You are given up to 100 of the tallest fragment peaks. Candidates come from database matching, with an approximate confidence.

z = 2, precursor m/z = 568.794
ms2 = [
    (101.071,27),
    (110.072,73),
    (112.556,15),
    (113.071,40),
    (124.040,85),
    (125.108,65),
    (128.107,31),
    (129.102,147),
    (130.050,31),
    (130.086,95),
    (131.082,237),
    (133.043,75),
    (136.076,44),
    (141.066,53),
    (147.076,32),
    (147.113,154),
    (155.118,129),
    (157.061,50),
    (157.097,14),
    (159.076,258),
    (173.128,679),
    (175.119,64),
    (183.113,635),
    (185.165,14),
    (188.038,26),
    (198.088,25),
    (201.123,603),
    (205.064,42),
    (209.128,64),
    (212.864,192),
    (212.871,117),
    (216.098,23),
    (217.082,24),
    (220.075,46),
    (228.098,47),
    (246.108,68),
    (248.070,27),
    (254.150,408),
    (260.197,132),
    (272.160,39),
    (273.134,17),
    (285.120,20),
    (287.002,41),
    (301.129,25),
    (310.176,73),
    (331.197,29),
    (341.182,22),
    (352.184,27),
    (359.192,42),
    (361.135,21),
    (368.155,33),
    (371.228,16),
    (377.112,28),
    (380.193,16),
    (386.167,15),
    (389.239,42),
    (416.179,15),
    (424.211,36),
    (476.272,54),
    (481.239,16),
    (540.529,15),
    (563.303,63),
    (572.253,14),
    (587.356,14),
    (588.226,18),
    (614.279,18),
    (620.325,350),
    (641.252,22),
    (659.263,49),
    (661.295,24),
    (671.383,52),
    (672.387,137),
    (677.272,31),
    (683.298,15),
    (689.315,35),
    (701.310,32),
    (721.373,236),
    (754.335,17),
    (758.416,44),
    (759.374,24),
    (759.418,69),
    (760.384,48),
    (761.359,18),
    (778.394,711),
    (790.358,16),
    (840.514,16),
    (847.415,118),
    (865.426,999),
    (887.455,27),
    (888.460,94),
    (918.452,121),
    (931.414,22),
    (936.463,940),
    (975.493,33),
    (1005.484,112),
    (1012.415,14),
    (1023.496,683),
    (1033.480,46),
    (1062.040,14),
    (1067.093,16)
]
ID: LSASGTGSSEIK
Probability: 99%
Modifications: none
Formula: C46H81N13O20
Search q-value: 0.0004
Neutral mass: 1135.573 Da
Marked peaks: 865.426 y9, 936.463 y10, 778.394 y8, 1023.496 y11, 173.128 a2, 183.113 b2-H2O, 201.123 b2, 254.150 b3-H2O, 620.325 y6, 159.076 int SA, 131.082 int SA-CO, 721.373 y7, 147.113 y1, 129.102 y1-H2O, 260.197 y2, 918.452 y10-H2O, 847.415 y9-H2O, 1005.484 y11-H2O, 130.086 y1-NH3, 246.108 int SAS, 563.303 y5, 476.272 y4, 141.066 int SA-H2O, 760.384 y8-H2O, 228.098 int SAS-H2O, 359.192 b4, 389.239 y3, 272.160 b3, 424.211 y9-H2O++, 331.197 a4, 352.184 y7-H2O++, 198.088 int ASG-H2O, 217.082 int SE, 216.098 int ASG, 341.182 b4-H2O, 361.135 int GSSE, 371.228 y3-H2O

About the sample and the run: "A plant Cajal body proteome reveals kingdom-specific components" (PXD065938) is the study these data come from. The sample originates from Nicotiana benthamiana. Sample conditions: material: leaf; extract: streptavidin-enriched biotinylated proteins; treatment: biotin labelling; method: Q Exactive HF, top7; pooled peak list. Peptides were produced with trypsin as the protease. Charge deconvolution was applied to those fragments whose charge was readable.